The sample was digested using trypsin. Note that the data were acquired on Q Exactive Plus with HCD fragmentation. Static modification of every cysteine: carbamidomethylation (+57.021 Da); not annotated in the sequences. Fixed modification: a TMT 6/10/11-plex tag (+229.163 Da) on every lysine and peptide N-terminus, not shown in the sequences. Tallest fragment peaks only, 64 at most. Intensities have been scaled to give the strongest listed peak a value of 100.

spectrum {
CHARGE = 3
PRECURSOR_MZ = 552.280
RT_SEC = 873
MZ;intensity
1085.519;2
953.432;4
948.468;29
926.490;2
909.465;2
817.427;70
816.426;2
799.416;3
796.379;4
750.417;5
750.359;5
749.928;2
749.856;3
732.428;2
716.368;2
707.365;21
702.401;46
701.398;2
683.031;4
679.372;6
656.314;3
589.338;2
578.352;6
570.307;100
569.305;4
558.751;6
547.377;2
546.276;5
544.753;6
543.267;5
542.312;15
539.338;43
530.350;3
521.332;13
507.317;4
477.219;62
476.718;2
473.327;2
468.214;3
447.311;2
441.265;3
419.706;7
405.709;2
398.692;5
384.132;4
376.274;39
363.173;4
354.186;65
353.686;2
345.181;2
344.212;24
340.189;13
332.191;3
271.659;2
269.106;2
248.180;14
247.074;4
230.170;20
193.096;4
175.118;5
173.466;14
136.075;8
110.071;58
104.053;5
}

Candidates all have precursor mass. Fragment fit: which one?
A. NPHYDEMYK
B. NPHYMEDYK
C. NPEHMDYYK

Answer: C

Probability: 0.99
Peaks accounted for: y1 = 376.274 | y2 = 539.338 | y3 = 702.401 | y4 = 817.427 | y5 = 948.468 | y6 = 1085.519 | y6^2 = 543.267 | y8^2 = 656.314 | b1 = 344.212 | b2 = 441.265 | b3 = 570.307 | b4 = 707.365 | b4^2 = 354.186 | b5^2 = 419.706 | b6 = 953.432 | b6^2 = 477.219 | b7^2 = 558.751 | y4-H2O = 799.416 | b4-H2O^2 = 345.181 | b6-H2O^2 = 468.214 | a3 = 542.312 | a4 = 679.372 | precursor-H2O^3 = 546.276 | int. MD = 247.074 | int. HM = 269.106 | int. HMD = 384.132 | imm. M = 104.053 | imm. H = 110.071 | imm. Y = 136.075 | cleaved tag = 230.170